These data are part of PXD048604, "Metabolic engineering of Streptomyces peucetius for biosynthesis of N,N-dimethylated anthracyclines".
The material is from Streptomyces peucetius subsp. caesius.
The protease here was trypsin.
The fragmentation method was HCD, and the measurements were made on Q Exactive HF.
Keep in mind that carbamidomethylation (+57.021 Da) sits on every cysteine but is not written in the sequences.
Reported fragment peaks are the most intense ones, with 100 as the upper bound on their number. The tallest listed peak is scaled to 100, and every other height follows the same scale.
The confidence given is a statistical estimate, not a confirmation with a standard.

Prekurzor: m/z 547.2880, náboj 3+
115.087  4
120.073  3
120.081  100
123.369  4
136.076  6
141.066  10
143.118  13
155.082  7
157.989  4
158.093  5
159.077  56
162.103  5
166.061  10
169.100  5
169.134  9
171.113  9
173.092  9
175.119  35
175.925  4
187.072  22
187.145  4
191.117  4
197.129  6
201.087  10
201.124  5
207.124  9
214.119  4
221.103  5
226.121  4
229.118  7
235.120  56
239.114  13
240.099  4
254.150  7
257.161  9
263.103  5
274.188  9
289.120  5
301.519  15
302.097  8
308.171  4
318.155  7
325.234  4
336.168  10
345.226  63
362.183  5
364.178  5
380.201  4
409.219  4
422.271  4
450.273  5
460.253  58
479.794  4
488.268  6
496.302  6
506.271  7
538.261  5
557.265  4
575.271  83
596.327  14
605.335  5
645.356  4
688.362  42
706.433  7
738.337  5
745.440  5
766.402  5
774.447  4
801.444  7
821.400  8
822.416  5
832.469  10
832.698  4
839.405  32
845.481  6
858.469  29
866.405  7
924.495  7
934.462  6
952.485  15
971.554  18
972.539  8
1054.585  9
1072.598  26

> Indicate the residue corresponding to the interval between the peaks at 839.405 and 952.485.
The step is 113.080; leucine or isoleucine (L/I) has residue mass 113.084 and matches it.

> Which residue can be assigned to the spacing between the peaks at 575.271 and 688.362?
Observed 113.091, residue mass 113.084, matched to leucine or isoleucine (L/I).

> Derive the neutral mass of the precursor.
1638.842 Da, from (m/z − 1.00728) × 3.

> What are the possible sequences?
DAFPHTIGLLDDAVR (prob. 0.99)

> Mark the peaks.
- 120.081: F immonium
- 143.118: int(IG-CO)
- 158.093: y1-NH3
- 159.077: a2
- 171.113: int(IG)
- 175.119: y1
- 187.072: b2
- 201.124: int(LD-CO)
- 207.124: int(PH-CO)
- 221.103: int(HT-H2O)
- 229.118: int(LD)
- 235.120: int(PH)
- 239.114: int(HT)
- 257.161: y2-NH3
- 274.188: y2
- 302.097: int(DDA)
- 336.168: y6-NH3 2+
- 345.226: y3
- 409.219: int(HTIG)
- 460.253: y4
- 506.271: int(PHTIG)
- 557.265: y5-H2O
- 575.271: y5
- 596.327: y11-H2O 2+
- 605.335: y11 2+
- 688.362: y6
- 801.444: y7
- 821.400: b8-H2O
- 839.405: b8
- 858.469: y8
- 924.495: a9
- 952.485: b9
- 971.554: y9
- 1054.585: y10-H2O
- 1072.598: y10

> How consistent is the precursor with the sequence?
Taking 547.2861 as the calculated m/z, the error equals +3.4 ppm.